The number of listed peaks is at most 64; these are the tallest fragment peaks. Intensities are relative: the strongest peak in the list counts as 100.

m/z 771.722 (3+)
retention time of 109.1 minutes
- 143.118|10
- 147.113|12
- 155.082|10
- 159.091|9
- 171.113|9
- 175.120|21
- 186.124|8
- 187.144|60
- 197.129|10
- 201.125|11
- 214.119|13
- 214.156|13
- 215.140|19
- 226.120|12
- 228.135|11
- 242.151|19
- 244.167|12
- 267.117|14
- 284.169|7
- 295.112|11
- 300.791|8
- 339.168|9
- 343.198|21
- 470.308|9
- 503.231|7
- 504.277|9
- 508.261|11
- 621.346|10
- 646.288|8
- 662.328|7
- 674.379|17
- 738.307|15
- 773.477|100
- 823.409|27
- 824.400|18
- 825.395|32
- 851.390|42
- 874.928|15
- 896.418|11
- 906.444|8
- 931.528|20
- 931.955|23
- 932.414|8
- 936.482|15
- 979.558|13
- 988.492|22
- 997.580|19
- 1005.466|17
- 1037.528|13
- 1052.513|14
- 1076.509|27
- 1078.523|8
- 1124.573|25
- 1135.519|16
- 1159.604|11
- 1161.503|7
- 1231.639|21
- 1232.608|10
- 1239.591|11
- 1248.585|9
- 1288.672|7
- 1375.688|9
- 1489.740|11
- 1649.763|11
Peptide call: AADHVEDLPGALSTLSDLH(ox)AHK, probability 65%; else AADHVEDLPGALSTLSDLHAH(ox)K, probability 5%; else something else, probability 30%
Measured neutral mass: 2312.144 Da
Assigned peaks (top candidate): 147.113 (y1), 284.169 (y2), 508.261 (y4), 621.346 (y5), 823.409 (y7), 936.482 (y8), 1037.528 (y9), 1124.573 (y10), 738.307 (b7), 851.390 (b8), 1005.466 (b10), 503.231 (b10++), 1076.509 (b11), 226.120 (int(PGA)), 242.151 (int(GAL))

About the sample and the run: The sample comes from Rattus norvegicus. Sample details: strain: Sprague-Dawley; material: liver; treatment: disulfiram; dose: 100 mg/kg body weight; medium: standard diet; time: 12 weeks. Proteolytic enzyme: trypsin. Which instrument and fragmentation? Q Exactive and HCD.